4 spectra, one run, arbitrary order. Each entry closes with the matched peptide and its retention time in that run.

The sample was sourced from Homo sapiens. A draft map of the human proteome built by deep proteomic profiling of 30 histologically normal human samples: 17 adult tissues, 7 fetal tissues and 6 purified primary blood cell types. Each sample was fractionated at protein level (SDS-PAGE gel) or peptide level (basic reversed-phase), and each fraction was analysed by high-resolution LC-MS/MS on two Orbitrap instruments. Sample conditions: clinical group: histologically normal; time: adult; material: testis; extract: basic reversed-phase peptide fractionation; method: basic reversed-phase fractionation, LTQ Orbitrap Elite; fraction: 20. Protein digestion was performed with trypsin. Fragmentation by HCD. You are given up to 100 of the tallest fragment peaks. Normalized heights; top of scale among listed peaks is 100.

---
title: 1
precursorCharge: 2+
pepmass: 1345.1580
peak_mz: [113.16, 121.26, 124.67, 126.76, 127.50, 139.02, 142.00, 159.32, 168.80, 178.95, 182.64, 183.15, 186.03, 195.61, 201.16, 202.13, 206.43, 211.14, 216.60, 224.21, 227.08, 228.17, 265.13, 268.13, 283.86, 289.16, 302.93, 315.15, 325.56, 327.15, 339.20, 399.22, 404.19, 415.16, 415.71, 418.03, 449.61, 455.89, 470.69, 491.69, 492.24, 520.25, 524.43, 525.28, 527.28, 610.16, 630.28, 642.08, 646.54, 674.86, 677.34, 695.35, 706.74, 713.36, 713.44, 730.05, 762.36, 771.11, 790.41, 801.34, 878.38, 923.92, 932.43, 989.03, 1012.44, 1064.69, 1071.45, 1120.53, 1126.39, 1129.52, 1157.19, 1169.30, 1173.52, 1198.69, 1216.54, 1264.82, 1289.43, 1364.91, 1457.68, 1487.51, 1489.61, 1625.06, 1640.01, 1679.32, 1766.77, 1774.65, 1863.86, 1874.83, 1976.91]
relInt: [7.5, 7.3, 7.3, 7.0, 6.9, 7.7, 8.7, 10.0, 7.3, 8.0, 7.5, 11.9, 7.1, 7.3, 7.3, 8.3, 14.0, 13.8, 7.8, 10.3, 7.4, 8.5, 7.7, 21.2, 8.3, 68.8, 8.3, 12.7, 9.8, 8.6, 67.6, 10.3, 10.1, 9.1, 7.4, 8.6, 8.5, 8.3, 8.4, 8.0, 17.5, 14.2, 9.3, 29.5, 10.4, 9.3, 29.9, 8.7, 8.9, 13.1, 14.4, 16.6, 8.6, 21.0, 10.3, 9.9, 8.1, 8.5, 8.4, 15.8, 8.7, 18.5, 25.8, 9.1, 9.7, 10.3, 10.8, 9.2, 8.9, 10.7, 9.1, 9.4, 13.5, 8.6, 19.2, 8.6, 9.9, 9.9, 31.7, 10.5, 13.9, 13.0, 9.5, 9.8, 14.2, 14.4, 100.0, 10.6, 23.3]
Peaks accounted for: 289.16 = y2 +NR | 404.19 = y3 +N[Deamidated] | 630.28 = y5 +PE | 801.34 = y7 +GN | 1129.52 = y10 +LSQ | 1216.54 = y11 +S | 1457.68 = y13 +LQ | 1766.77 = y16 +GHD | 1863.86 = y17 +P | 932.43 = y17 2+ | 1976.91 = y18 +L | 399.22 = b4 | 527.28 = b5 +Q | 713.36 = b6 +W | 923.92 = y17-NH3 2+ | 268.13 = b3-H2O | 695.35 = b6-H2O | 339.20 = internal PIQ | 520.25 = internal PGHDL | 525.28 = internal PIQW
Candidates, best first: {"STPIQWLPGHDLQSLSQGNPEN[Deamidated]NR": "98%"}
Retention time: 70.0 min

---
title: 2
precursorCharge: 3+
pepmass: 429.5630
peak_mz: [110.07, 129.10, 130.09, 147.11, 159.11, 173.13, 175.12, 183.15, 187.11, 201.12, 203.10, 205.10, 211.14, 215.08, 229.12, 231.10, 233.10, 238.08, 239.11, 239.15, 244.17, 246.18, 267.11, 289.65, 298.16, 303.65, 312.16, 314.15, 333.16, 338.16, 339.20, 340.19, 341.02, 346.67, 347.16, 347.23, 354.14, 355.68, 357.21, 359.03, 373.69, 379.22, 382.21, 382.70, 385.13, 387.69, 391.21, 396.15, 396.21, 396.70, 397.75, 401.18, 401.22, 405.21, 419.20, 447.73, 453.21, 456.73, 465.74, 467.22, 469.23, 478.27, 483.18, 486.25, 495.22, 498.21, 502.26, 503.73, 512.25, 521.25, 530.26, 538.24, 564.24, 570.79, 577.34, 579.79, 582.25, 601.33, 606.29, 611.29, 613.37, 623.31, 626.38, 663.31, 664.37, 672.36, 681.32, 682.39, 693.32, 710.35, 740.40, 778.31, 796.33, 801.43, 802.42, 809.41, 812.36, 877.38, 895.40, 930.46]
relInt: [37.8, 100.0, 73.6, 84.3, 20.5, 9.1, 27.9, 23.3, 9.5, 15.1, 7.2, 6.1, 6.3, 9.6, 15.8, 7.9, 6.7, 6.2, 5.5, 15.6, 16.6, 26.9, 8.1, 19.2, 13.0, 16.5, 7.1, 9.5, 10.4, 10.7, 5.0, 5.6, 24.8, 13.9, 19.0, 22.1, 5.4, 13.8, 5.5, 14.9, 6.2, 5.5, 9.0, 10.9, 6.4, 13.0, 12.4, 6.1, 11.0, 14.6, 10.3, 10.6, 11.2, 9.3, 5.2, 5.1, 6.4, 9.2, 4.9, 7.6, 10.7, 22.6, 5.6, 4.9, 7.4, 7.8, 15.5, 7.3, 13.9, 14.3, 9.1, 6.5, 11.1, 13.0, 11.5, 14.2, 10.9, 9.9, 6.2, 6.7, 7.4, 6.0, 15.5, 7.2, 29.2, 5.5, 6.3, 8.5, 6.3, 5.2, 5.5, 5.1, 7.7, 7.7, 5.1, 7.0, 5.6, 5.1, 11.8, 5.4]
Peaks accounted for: 147.11 = y1 +K | 246.18 = y2 +V | 347.23 = y3 +T | 478.27 = y4 +M | 577.34 = y5 +V | 664.37 = y6 +S | 801.43 = y7 +H | 401.22 = y7 2+ | 930.46 = y8 +E | 465.74 = y8 2+ | 530.26 = y9 2+ +E | 579.79 = y10 2+ +V | 357.21 = b3 +KVE | 486.25 = b4 +E | 623.31 = b5 +H | 312.16 = b5 2+ | 710.35 = b6 +S | 355.68 = b6 2+ | 809.41 = b7 +V | 405.21 = b7 2+ | 521.25 = b9 2+ +MT | 570.79 = b10 2+ +V | 129.10 = y1-H2O | 130.09 = y1-NH3 | 456.73 = y8-H2O 2+ | 211.14 = b2-NH3 | 339.20 = b3-H2O | 340.19 = b3-NH3 | 469.23 = b4-NH3 | 606.29 = b5-NH3 | 303.65 = b5-NH3 2+ | 693.32 = b6-NH3 | 346.67 = b6-H2O 2+ | 347.16 = b6-NH3 2+ | 396.21 = b7-H2O 2+ | 396.70 = b7-NH3 2+ | 512.25 = b9-H2O 2+ | 159.11 = internal SV-CO | 173.13 = internal TV-CO | 187.11 = internal SV | 201.12 = internal TV | 205.10 = internal MT-CO | 215.08 = internal MT-H2O | 229.12 = internal VE | 233.10 = internal MT | 239.11 = internal EH-CO | 267.11 = internal EH | 354.14 = internal EHS | 396.15 = internal EEH | 419.20 = internal SVMT | 453.21 = internal EHSV | 483.18 = internal EEHS | 495.22 = internal VEEH | 110.07 = immonium H
Candidates, best first: {"KVEEHSVMTVK": "99%"}
Retention time: 19.6 min

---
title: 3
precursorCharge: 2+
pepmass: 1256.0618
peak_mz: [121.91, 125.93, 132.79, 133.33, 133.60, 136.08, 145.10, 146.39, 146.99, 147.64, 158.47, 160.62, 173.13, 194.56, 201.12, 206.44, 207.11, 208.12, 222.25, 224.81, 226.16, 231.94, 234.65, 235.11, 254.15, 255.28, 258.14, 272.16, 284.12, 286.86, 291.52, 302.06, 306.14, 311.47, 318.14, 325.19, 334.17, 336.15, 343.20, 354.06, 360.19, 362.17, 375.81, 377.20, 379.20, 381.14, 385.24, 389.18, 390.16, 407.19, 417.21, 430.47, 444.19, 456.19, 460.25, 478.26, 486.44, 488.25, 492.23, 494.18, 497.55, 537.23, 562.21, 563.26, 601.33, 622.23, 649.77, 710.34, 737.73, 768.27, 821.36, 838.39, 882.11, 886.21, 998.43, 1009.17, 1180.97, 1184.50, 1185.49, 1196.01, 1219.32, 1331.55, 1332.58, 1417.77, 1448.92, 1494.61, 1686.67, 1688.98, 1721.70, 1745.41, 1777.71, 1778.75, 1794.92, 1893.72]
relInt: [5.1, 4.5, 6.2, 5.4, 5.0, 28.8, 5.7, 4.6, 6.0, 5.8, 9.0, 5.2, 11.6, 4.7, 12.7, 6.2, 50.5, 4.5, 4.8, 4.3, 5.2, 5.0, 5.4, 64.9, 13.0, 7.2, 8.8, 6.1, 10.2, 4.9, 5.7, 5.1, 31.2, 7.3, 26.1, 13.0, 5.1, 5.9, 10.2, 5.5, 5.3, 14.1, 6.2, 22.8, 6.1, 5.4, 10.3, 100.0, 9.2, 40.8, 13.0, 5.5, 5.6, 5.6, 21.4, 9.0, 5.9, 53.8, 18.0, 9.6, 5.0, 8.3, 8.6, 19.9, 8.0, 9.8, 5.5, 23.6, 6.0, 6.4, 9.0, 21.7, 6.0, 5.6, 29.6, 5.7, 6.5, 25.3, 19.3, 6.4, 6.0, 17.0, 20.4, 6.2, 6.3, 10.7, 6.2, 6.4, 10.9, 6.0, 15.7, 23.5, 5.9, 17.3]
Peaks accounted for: 377.20 = y3 +TEK | 492.23 = y4 +D | 563.26 = y5 +A | 710.34 = y6 +F | 838.39 = y7 +Q | 998.43 = y8 +C[Carbamidomethyl] | 1184.50 = y9 +W | 235.11 = b2 +AY | 306.14 = b3 +A | 407.19 = b4 +T | 258.14 = y2-H2O | 821.36 = y7-NH3 | 389.18 = b4-H2O | 488.25 = b5-H2O | 601.33 = b6-H2O | 207.11 = a2 | 379.20 = a4 | 173.13 = internal TV-CO | 201.12 = internal TV | 254.15 = internal ATV-H2O | 272.16 = internal ATV | 284.12 = internal GPE | 318.14 = internal YAT-H2O | 336.15 = internal YAT | 385.24 = internal ATVI | 390.16 = internal PEY | 494.18 = internal FWC[Carbamidomethyl] | 537.23 = internal PEYF | 136.08 = immonium Y
Candidates, best first: {"AYATVIDGPEYFWC[Carbamidomethyl]QFADTEK": "99%"}
Retention time: 81.1 min

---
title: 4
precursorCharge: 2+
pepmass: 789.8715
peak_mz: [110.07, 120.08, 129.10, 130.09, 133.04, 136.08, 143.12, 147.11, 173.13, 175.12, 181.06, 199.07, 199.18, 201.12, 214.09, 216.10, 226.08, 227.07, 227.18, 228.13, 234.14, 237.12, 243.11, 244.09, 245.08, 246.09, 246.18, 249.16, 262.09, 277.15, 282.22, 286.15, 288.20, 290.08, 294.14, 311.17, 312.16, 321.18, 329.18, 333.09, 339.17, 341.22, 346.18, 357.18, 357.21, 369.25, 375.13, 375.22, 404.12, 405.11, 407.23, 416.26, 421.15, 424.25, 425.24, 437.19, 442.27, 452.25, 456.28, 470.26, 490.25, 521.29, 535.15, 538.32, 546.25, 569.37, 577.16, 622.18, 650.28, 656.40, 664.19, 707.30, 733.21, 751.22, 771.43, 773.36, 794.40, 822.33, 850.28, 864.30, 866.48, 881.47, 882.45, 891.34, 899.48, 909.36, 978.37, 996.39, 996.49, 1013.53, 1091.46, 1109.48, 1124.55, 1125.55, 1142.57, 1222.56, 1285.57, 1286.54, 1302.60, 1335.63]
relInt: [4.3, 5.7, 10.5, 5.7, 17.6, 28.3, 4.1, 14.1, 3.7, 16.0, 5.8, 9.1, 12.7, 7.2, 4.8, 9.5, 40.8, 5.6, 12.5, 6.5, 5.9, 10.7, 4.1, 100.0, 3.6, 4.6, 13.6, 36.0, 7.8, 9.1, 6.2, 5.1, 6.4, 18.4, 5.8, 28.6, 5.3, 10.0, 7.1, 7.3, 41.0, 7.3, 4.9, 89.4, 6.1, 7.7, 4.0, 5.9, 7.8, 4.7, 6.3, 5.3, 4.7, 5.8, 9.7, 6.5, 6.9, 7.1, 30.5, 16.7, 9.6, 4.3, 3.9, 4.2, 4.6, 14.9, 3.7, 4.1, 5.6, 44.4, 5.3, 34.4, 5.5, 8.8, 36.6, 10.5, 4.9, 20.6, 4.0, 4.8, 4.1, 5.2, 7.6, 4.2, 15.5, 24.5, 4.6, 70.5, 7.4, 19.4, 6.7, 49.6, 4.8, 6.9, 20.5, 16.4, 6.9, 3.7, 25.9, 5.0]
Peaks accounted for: 147.11 = y1 +K | 246.18 = y2 +V | 375.22 = y3 +E | 490.25 = y4 +D | 650.28 = y5 +C[Carbamidomethyl] | 707.30 = y6 +G | 822.33 = y7 +N[Deamidated] | 909.36 = y8 +S | 996.39 = y9 +S | 1109.48 = y10 +L | 1222.56 = y11 +L | 244.09 = b2 +EN | 357.18 = b3 +L | 470.26 = b4 +L | 129.10 = y1-H2O | 130.09 = y1-NH3 | 357.21 = y3-H2O | 891.34 = y8-H2O | 978.37 = y9-H2O | 1091.46 = y10-H2O | 226.08 = b2-H2O | 227.07 = b2-NH3 | 339.17 = b3-H2O | 452.25 = b4-H2O | 216.10 = a2 | 329.18 = a3 | 442.27 = a4 | 173.13 = internal LS-CO | 199.18 = internal LL-CO | 201.12 = internal LS | 227.18 = internal LL | 228.13 = internal NL | 245.08 = internal DE | 333.09 = internal N[Deamidated]GC[Carbamidomethyl] | 341.22 = internal NLL | 405.11 = internal C[Carbamidomethyl]DE | 133.04 = immonium C(cam)
Candidates, best first: {"ENLLLSSN[Deamidated]GC[Carbamidomethyl]DEVK": "99%"}
Retention time: 50.9 min